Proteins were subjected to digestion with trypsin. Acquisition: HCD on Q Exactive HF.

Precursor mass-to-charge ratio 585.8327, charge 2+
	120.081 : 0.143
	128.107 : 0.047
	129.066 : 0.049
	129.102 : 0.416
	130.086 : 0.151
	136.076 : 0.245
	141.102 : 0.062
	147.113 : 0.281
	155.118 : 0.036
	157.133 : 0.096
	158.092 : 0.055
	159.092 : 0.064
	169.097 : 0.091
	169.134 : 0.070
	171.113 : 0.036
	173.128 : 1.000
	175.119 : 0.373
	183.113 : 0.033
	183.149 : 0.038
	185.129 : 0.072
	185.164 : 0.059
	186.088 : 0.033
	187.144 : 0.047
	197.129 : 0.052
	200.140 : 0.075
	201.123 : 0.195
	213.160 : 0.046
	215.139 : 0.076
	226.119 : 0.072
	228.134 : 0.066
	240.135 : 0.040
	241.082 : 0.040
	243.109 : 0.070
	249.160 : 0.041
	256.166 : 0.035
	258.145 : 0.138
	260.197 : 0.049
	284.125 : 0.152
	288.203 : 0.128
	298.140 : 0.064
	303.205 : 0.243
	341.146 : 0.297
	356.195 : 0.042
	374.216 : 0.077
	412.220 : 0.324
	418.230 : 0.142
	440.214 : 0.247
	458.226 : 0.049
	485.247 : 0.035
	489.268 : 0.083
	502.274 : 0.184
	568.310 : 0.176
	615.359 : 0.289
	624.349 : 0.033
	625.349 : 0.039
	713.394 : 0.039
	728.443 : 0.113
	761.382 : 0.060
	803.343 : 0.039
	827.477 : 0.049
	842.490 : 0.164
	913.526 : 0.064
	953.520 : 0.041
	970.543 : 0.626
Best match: TVGANLIQAQR
Match confidence: firm
Also possible: none in contention
Modified residues: none
Precursor error: -0.7 ppm
Cleavages seen: 8 of 10
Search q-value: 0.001
Measured neutral mass: 1169.651 Da
Order not fixed by the main ion series: T1-V2, A9-Q10
Marked peaks: 129.066 [int. GA], 158.092 [y1-NH3], 173.128 [a2], 175.119 [y1], 183.113 [b2-H2O], 186.088 [int. AN], 200.140 [int. NL-CO], 201.123 [b2], 228.134 [int. NL], 240.135 [b3-H2O], 243.109 [int. GAN], 258.145 [b3], 356.195 [int. GANL], 374.216 [y3], 485.247 [y4-NH3], 502.274 [y4], 615.359 [y5], 728.443 [y6], 842.490 [y7], 913.526 [y8], 953.520 [y9-NH3], 970.543 [y9]